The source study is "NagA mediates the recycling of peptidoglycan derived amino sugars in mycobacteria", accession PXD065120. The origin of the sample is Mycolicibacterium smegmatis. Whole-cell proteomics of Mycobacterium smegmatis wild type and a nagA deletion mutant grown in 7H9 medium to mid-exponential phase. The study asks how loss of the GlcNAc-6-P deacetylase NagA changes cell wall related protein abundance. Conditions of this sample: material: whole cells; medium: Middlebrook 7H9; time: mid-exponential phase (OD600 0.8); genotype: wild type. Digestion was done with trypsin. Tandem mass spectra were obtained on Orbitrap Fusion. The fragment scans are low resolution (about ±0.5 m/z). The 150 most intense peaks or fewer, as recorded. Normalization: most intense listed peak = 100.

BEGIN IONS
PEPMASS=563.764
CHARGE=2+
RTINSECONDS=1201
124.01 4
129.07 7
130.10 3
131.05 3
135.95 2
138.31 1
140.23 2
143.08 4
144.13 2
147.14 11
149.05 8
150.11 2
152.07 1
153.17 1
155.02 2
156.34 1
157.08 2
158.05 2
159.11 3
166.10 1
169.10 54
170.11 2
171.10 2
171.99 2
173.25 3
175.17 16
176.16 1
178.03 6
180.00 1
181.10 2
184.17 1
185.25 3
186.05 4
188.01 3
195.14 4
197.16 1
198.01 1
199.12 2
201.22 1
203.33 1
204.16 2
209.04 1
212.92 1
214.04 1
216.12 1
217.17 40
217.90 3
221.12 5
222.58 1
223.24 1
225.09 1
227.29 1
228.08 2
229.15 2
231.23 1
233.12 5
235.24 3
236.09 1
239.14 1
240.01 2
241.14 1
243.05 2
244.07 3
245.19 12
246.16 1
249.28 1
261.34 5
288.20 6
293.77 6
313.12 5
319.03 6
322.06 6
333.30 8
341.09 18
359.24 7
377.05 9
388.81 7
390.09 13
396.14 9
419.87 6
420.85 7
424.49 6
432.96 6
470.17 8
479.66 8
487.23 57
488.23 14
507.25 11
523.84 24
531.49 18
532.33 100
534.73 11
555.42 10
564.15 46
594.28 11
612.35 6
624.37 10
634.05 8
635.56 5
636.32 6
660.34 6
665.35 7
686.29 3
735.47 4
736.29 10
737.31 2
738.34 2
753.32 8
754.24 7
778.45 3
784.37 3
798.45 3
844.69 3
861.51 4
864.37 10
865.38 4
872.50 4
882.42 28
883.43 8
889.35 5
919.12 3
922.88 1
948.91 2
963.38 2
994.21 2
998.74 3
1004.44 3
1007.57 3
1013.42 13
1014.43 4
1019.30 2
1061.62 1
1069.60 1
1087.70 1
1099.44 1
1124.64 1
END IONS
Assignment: LMEEHPGGEK - 99%
PTMs: none | Formula: C47H75N13O17S | Bond coverage: 8 of 9 | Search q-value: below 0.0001 | Source protein: ElaA protein (MSMEG_2614, A0QVL3)
Assigned peaks: 129.07: y1-H2O | 147.14: y1 | 217.17: a2 | 245.19: b2 | 333.30: y3 | 377.05: y7++ | 390.09: y4 | 470.17: y5-NH3 | 487.23: y5 | 488.23: y5 M+1 | 507.25: y9++ | 624.37: y6 | 736.29: y7-NH3 | 753.32: y7 | 864.37: y8-H2O | 882.42: y8 | 883.43: y8 M+1 | 1013.42: y9 | 1014.43: y9 M+1